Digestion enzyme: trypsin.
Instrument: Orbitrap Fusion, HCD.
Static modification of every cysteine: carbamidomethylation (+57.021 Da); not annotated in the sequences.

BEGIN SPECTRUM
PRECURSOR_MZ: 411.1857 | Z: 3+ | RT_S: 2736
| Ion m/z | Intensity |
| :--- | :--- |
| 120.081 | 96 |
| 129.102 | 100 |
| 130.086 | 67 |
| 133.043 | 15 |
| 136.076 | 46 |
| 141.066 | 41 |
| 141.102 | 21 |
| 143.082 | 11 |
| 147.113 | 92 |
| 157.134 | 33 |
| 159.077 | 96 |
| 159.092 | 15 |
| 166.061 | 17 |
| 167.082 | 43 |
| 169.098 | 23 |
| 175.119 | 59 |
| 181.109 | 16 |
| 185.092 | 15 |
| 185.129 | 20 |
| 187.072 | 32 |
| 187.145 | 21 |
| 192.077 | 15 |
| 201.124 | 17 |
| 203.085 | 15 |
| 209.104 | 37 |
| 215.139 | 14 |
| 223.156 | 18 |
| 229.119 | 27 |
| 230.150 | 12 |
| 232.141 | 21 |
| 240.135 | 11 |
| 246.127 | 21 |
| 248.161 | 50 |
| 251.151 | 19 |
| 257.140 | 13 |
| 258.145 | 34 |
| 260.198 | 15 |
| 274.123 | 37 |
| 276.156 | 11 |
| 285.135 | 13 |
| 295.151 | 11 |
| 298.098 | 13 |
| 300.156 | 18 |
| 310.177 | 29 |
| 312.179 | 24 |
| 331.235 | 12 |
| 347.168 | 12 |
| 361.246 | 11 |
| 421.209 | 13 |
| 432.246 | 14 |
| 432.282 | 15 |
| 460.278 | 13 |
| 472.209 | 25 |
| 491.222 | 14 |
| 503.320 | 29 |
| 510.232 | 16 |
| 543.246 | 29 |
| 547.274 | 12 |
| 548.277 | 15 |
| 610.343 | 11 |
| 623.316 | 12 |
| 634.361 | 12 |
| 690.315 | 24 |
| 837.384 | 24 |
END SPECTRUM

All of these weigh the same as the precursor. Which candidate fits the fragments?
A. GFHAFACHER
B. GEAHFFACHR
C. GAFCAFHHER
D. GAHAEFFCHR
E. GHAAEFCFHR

Answer B: GEAHFFACHR. Matched b and y fragment ions: 1 for A, 7 for B, 1 for C, 3 for D and 2 for E.

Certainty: 0.99
Identified fragments: 120.081 is F immonium | 133.043 is C(cam) immonium | 159.077 is a2 | 175.119 is y1 | 187.072 is b2 | 295.151 is y2-NH3 | 312.179 is y2 | 472.209 is y3 | 543.246 is y4 | 690.315 is y5 | 837.384 is y6